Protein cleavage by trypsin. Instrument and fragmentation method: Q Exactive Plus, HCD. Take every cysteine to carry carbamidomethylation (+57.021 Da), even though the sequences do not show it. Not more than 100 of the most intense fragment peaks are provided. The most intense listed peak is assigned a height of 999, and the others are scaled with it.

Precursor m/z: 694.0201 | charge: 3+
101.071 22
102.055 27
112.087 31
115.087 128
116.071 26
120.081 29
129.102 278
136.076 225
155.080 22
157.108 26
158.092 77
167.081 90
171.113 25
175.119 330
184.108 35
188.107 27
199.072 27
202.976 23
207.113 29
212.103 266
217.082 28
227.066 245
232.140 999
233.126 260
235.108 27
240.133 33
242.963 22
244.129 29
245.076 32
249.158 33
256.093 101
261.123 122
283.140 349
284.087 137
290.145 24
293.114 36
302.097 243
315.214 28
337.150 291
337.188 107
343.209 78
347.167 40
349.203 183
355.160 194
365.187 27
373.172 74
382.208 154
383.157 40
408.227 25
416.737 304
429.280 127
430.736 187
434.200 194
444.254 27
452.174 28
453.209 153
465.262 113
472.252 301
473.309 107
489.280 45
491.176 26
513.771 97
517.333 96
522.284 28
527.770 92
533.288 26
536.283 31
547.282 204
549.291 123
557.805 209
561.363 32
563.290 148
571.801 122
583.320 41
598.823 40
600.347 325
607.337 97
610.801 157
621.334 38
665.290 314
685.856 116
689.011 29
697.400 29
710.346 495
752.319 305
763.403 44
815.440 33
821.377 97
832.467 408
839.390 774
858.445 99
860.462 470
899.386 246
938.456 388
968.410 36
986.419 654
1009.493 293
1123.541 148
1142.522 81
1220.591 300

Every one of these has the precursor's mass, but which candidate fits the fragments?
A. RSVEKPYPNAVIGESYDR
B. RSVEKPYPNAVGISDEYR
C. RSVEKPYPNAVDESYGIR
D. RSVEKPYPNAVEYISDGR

The answer is RSVEKPYPNAVEYISDGR, option D.

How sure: 99%
Ion assignments: y1 175.119, y2 232.140, y3 347.167, y4 434.200, y5 547.282, y6 710.346, y7 839.390, y8 938.456, y9 1009.493, y10 1123.541, y11 1220.591, y11^2 610.801, b3 343.209, b4 472.252, b5 600.347, b6 697.400, b6^2 349.203, b7 860.462, b7^2 430.736, b9^2 536.283, b10^2 571.801, b11^2 621.334, b12^2 685.856, y1-H2O 157.108, y1-NH3 158.092, y7-H2O 821.377, b5-NH3 583.320, b9-NH3^2 527.770, b10-NH3^2 563.290, b15-H2O^2 858.445, a3 315.214, a4 444.254, a7 832.467, internal AV 171.113, internal PN-CO 184.108, internal PN 212.103, internal PY 261.123, internal PNA 283.140, internal EY 293.114, internal ISDG 373.172, internal PNAV 382.208, Imm-E 102.055, Imm-R-NH3 112.087, Imm-Y 136.076